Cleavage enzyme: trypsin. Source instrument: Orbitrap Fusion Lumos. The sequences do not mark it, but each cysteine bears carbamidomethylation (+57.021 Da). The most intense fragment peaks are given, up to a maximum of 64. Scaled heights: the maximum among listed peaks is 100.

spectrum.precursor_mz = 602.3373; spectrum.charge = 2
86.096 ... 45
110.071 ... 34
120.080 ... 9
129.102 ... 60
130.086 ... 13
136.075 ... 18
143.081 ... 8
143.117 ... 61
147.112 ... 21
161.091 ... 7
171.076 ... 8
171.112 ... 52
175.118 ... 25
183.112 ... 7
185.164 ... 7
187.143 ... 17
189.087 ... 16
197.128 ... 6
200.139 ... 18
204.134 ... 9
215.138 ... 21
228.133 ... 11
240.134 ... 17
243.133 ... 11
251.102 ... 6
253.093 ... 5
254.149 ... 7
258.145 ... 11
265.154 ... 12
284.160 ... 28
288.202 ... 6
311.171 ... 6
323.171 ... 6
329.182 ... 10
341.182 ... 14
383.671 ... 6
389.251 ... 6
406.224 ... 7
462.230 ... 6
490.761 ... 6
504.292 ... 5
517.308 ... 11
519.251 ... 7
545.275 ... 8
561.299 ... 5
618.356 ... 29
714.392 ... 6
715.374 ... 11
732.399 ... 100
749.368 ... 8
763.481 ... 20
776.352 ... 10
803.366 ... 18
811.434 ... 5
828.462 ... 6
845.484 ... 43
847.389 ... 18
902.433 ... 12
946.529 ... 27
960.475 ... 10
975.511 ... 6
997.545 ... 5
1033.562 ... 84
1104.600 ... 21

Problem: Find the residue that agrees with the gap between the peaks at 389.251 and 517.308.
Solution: The residue matching the gap of 128.057 is glutamine (Q), residue mass 128.059.

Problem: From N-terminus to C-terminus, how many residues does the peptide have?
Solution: Length: 11 residues.

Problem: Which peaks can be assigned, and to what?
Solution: 175.118 is y1, 288.202 is y2, 389.251 is y3, 517.308 is y4, 618.356 is y5, 732.399 is y6, 845.484 is y7, 946.529 is y8, 1033.562 is y9, 1104.600 is y10, 171.112 is b2, 258.145 is b3, 714.392 is y6-18, 715.374 is y6-17, 828.462 is y7-17, 240.134 is b3-18, 341.182 is b4-18, 143.117 is a2, 161.091 is int ST-28, 171.076 is int ST-18, 187.143 is int TI-28, 189.087 is int ST, 197.128 is int TI-18, 200.139 is int IN-28, 215.138 is int TI, 228.133 is int IN, 311.171 is int TIN-18, 329.182 is int TIN, 86.096 is L/I immonium

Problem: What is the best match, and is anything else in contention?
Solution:
- VASTINTQTIR, probability 99%

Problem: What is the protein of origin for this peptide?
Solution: AraC family transcriptional regulator (CUC04_06400, A0A2G9IH20), residues 293 to 303 (not unique: other genes encoding it, 10).

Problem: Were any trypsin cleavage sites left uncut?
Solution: The peptide contains none.